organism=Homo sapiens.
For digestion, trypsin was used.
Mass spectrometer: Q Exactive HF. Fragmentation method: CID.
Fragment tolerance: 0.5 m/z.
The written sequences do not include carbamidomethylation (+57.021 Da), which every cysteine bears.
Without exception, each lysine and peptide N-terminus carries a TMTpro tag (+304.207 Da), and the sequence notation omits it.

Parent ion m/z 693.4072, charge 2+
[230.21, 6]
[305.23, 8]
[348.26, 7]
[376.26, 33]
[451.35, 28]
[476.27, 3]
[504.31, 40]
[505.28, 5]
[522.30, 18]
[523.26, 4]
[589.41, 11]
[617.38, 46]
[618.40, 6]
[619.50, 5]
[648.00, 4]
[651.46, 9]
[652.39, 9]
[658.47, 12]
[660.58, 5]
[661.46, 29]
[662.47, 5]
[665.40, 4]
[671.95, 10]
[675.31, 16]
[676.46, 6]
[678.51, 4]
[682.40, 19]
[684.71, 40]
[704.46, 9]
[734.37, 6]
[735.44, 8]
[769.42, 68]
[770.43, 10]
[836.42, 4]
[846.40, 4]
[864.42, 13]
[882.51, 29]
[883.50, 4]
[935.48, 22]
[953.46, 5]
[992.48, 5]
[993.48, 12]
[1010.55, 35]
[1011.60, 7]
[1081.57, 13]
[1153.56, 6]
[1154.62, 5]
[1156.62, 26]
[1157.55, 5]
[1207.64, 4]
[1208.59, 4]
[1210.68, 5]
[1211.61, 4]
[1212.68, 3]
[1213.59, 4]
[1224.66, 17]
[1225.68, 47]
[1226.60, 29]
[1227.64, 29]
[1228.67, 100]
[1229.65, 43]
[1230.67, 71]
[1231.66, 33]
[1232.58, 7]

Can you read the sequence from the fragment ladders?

The precursor's neutral mass is 1384.800 Da, given m/z 693.4072 and charge 2+.

Stepping through the y ions from the C-terminus, beginning from water plus a proton (19.018):
y1 451.35: +432.33 = K(+304.21)
y2 522.30: +70.95 = A
y3 682.40: +160.10 = C(+57.02)
y4 769.42: +87.02 = S
y5 882.51: +113.09 = L/I
y6 1010.55: +128.04 = Q
Last y ion to whole peptide (MH+): 375.26 = A with the terminal +304.21

b ladder, starting at 1.007 for a proton, read from the N-terminus:
b1 376.26: +375.25 = A with the terminal +304.21
b2 504.31: +128.05 = Q
b3 617.38: +113.07 = L/I
b4 704.46: +87.08 = S
b5 864.42: +159.96 = C(+57.02)
b6 935.48: +71.06 = A
MH+ less water exceeds the last b ion by 432.32, corresponding to K(+304.21)

The peptide assignment is AQISCAK, for which the calculated mass is 1384.799 Da. The ladders do not distinguish L from I.

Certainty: 99%
Assigned peaks:
- a1, 348.26
- b1, 376.26
- y1, 451.35
- a2, 476.27
- b2, 504.31
- y2, 522.30
- y2 iso1, 523.26
- a3, 589.41
- b3, 617.38
- b3 iso1, 618.40
- y3-NH3, 665.40
- y3, 682.40
- precursor-H2O++, 684.71
- b4, 704.46
- y4, 769.42
- y4 iso1, 770.43
- a5, 836.42
- b5-H2O, 846.40
- b5, 864.42
- y5, 882.51
- y5 iso1, 883.50
- b6, 935.48
- y6-H2O, 992.48
- y6-NH3, 993.48
- y6, 1010.55
- y6 iso1, 1011.60